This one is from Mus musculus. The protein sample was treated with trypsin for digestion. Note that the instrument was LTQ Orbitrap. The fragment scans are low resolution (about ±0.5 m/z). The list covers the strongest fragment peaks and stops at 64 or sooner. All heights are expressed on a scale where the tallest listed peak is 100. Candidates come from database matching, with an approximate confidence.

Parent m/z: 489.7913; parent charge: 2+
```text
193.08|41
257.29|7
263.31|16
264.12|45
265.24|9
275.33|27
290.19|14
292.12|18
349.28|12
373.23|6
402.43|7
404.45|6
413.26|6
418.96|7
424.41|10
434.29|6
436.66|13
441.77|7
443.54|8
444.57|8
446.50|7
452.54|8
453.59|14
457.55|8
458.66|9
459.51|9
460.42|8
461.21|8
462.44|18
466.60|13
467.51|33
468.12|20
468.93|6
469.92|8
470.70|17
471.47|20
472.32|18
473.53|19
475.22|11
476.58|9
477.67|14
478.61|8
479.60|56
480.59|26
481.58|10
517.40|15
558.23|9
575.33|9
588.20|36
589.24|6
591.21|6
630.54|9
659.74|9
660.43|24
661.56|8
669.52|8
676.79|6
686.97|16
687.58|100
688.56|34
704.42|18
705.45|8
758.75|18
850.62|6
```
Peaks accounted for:
- 275.33: y2
- 404.45: y3
- 517.40: y4
- 630.54: y5
- 687.58: y6
- 758.75: y7
- 292.12: b2
- 349.28: b3
- 462.44: b4
- 575.33: b5
- 704.42: b6
- 257.29: y2-18
- 669.52: y6-18
- 193.08: a1
- 264.12: a2
- 434.29: a4
- 688.56: y6 M+1
- 705.45: b6 M+1
Proposed peptide: [Carbamidomethyl]-YAGLLEKK (confidence 85%); none of these (confidence 15%)
PTMs: carbamidomethylation on the N-terminus
Calculated mass: 977.5546 Da
Precursor mass error: +13.7 ppm
Share of listed intensity explained: 40%
Cleavages seen: 6 of 7
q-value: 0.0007
Source protein: Platelet-activating factor acetylhydrolase IB subunit beta (Pafah1b1, P63005)
Residues: 47-54
Organism: Mus musculus
Precursor neutral mass: 977.568 Da
Order not shown by the fragments: none